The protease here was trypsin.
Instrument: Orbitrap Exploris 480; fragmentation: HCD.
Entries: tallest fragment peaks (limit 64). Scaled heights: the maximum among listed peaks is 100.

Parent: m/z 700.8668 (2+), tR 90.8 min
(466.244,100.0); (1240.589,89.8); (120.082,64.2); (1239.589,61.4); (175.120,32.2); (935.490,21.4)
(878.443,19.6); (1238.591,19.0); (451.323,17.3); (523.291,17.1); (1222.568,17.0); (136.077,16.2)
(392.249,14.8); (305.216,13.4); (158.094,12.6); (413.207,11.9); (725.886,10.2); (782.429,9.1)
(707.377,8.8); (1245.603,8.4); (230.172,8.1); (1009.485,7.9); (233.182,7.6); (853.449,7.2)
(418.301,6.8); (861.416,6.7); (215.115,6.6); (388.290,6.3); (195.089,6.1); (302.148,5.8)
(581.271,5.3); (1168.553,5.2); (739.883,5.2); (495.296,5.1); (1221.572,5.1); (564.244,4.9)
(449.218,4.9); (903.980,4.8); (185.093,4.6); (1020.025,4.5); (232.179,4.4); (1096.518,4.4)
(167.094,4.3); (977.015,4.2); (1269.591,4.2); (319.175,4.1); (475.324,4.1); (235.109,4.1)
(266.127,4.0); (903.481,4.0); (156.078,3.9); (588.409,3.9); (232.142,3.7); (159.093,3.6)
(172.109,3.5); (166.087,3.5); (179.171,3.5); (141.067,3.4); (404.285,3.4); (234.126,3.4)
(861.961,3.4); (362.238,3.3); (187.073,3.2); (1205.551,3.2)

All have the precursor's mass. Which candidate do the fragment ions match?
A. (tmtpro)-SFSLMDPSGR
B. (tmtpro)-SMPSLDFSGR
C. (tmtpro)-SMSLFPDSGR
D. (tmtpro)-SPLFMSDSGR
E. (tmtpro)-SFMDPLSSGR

B, that is, (tmtpro)-SMPSLDFSGR.

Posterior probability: 99%
Marked peaks: 466.244 = y(4); 120.082 = immonium F; 175.120 = y(1); 935.490 = b(6); 878.443 = y(8); 523.291 = b(2); 392.249 = b(1); 305.216 = tag ion; 158.094 = y(1)-17; 413.207 = internal PSLD; 707.377 = b(4); 1009.485 = y(9); 861.416 = y(8)-17; 215.115 = y(2)-17; 302.148 = y(3)-17; 581.271 = y(5); 495.296 = a(2); 564.244 = y(5)-17; 449.218 = y(4)-17; 185.093 = internal PS; 319.175 = y(3); 235.109 = internal FS; 232.142 = y(2)